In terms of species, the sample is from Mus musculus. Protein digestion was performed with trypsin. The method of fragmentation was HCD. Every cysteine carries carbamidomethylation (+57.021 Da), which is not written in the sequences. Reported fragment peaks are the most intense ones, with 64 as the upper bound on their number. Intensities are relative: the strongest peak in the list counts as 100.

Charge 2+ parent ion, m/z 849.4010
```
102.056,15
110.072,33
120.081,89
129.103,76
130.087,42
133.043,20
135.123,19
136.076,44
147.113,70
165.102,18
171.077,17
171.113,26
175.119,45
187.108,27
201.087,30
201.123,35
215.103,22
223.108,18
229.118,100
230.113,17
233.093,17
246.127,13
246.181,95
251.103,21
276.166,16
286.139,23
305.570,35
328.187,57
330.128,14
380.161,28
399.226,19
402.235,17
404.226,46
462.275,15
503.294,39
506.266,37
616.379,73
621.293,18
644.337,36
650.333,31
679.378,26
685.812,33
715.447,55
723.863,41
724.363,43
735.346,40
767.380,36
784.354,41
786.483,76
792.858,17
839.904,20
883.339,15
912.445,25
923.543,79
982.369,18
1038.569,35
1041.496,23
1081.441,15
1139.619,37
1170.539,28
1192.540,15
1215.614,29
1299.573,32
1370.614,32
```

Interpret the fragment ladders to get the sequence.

The precursor at m/z 849.4010 with charge 2+ has a neutral mass of 1696.787 Da.

y ions in order from the C-terminus, measured from water plus a proton (19.018):
y1 147.113: +128.095 = K
y2 246.181: +99.068 = V
y4 506.266: +260.085 = a gap that may be E + M (this step gives no order)
y5 621.293: +115.027 = D
y6 784.354: +163.061 = Y
y7 912.445: +128.091 = K
y8 1041.496: +129.051 = E
y9 1170.539: +129.043 = E
y10 1299.573: +129.034 = E
y11 1370.614: +71.041 = A
Between the last y ion and the whole peptide (MH+): 327.18 = an unresolved gap

b series (read from the N-terminus; start 1.007, a proton):
b2 229.118: +228.111 = a gap that may be D + L/I, or E + V, or M + P (this step gives no order)
b3 328.187: +99.069 = V
b4 399.226: +71.039 = A
b ion 1192.540: +793.314 = an unresolved gap

These steps get as far as {228.111}VAEEEKYD{260.085}VK, leaving the gaps open.

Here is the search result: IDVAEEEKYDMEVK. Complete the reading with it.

228.111: ID, 228.111 by calculation
260.085: ME, 260.083 by calculation
Whole peptide: calculated 1696.787 Da, measured 1696.787.

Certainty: 99%
Ion assignments:
102.056,immonium E
129.103,y1-H2O
130.087,y1-NH3
136.076,immonium Y
147.113,y1
201.123,a2
229.118,b2
246.181,y2
286.139,internal DVA
328.187,b3
330.128,internal AEE
399.226,b4
506.266,y4
621.293,y5
685.812,y11^2+
735.346,y12^2+
784.354,y6
792.858,y13^2+
912.445,y7
1041.496,y8
1170.539,y9
1192.540,b10
1299.573,y10
1370.614,y11